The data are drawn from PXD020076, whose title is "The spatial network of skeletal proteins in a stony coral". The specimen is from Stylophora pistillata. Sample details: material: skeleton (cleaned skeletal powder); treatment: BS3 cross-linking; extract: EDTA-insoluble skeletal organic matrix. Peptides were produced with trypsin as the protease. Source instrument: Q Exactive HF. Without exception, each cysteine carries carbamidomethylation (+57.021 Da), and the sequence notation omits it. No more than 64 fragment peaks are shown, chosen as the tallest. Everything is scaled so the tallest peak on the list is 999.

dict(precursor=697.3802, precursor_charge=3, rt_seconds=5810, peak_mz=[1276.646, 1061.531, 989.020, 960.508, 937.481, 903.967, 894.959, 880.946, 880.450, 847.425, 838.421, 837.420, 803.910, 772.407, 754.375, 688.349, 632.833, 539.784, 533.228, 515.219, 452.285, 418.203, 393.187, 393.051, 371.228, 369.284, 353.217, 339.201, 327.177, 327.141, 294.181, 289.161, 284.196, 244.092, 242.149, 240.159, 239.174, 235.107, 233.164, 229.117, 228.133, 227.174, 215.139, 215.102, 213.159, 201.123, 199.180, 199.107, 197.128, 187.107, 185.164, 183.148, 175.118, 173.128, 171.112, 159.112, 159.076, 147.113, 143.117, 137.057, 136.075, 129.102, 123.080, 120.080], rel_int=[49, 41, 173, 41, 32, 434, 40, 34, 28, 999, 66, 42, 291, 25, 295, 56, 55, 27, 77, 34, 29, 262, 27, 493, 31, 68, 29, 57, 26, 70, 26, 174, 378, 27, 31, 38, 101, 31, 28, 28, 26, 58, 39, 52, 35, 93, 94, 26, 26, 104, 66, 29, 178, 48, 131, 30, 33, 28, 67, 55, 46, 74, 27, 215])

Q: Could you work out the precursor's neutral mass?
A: Evaluating 3 × (m/z − 1.00728) gives 2089.119 Da.

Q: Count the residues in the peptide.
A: Residue count: 18.

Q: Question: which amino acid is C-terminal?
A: It is arginine (R).

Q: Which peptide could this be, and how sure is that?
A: LGLLSVDQSVYLLRN[Deamidated]ENR - very likely

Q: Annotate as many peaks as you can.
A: 136.075 imm Y, 143.117 a2, 159.112 int(SV-CO), 171.112 b2, 173.128 int(LS-CO), 175.118 y1, 187.107 int(SV), 199.180 int(LL-CO), 201.123 int(LS), 215.102 int(VD), 227.174 int(LL), 244.092 int(DQ), 284.196 b3, 289.161 y2, 371.228 int(GLLS), 418.203 y3, 515.219 y4-H2O, 533.228 y4, 539.784 y8²⁺, 632.833 y10²⁺, 688.349 y11-NH3²⁺, 754.375 y12²⁺, 803.910 y13²⁺, 838.421 y14-H2O²⁺, 847.425 y14²⁺, 894.959 y15-H2O²⁺, 903.967 y15²⁺, 960.508 y16²⁺, 989.020 y17²⁺, 1061.531 y8-NH3

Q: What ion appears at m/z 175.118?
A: The ion at m/z 175.118 is y1, corresponding to the last residue (R), charge 1+.